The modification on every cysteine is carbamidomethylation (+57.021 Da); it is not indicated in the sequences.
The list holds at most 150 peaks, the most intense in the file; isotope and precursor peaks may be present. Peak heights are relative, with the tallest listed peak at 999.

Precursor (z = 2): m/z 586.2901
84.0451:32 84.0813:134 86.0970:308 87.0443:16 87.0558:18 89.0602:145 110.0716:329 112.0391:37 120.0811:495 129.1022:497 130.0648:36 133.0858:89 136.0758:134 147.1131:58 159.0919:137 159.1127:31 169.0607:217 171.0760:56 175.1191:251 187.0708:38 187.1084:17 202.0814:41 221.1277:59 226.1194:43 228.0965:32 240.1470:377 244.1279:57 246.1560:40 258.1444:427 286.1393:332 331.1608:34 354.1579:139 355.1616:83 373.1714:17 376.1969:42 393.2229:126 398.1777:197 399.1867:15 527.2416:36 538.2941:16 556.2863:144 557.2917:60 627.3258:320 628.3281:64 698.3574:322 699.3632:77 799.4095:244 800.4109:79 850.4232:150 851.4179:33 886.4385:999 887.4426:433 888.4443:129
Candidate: (+42.01)-SGVSTAAYFAR (0.99)
PTMs: acetylation on the N-terminus | Formula: C52H78N14O17 | Monoisotopic mass: 1170.5669 Da | Cleavages seen: 9 of 10 | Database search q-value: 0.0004 | Neutral mass: 1170.566 Da | Stretches of unproven order: S1-G2
Fragment ions: 120.0811 imm F, 136.0758 imm Y, 159.1127 VS-CO internal, 169.0607 b2-H2O, 175.1191 y1, 187.0708 b2, 187.1084 VS internal, 226.1194 GVS-H2O internal, 244.1279 GVS internal, 246.1560 y2, 258.1444 a3, 286.1393 b3, 331.1608 STAA internal, 373.1714 b4, 376.1969 y3-NH3, 393.2229 y3, 527.2416 b6-H2O, 556.2863 y4, 557.2917 y4 13C, 627.3258 y5, 628.3281 y5 13C, 698.3574 y6, 699.3632 y6 13C, 799.4095 y7, 800.4109 y7 13C, 886.4385 y8, 887.4426 y8 13C, 888.4443 y8 13C2

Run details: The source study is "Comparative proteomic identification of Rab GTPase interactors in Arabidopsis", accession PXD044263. The sample was prepared from Arabidopsis thaliana. Proteins were proteolysed with trypsin. The mass spectrometer was Q Exactive.